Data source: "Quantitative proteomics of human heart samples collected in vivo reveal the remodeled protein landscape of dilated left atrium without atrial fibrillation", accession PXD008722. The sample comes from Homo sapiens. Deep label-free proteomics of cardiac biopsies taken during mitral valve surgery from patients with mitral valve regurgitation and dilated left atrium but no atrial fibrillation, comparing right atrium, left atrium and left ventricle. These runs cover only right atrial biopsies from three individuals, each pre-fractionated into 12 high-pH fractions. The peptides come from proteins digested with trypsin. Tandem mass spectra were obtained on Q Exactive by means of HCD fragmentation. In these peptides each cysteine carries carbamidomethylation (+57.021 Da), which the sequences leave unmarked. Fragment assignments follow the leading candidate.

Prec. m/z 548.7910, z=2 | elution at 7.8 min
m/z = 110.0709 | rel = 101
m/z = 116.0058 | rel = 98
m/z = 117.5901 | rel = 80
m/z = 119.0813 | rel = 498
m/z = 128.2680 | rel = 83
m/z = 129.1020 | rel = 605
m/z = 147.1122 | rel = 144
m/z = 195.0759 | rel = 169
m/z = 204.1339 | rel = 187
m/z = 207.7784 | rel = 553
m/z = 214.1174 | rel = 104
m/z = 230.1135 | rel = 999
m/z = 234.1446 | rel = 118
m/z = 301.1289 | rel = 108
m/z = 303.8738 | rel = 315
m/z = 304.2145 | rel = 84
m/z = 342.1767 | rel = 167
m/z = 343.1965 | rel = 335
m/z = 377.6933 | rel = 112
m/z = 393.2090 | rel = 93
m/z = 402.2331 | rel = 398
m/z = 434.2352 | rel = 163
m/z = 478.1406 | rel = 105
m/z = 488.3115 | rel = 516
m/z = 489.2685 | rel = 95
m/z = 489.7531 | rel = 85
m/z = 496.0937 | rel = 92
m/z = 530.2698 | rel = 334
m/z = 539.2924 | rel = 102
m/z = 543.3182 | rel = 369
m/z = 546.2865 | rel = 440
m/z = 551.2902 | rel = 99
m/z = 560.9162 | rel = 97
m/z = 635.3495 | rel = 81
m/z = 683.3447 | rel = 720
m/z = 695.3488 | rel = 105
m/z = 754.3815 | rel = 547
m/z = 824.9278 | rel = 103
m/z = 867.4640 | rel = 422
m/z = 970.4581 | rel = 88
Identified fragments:
- imm. H, 110.0709
- y1-H2O+, 129.1020
- y1+, 147.1122
- y2+, 204.1339
- b2+, 230.1135
- y7++, 342.1767
- b3+, 343.1965
- y8++, 377.6933
- y4+, 402.2331
- y9++, 434.2352
- y5+, 489.2685
- y10-NH3++, 489.7531
- y6+, 546.2865
- b5+, 551.2902
- y7+, 683.3447
- b7+, 695.3488
- y8+, 754.3815
- y9+, 867.4640
ID: TQLAHGSPTGK, 99%
Modified residues: none
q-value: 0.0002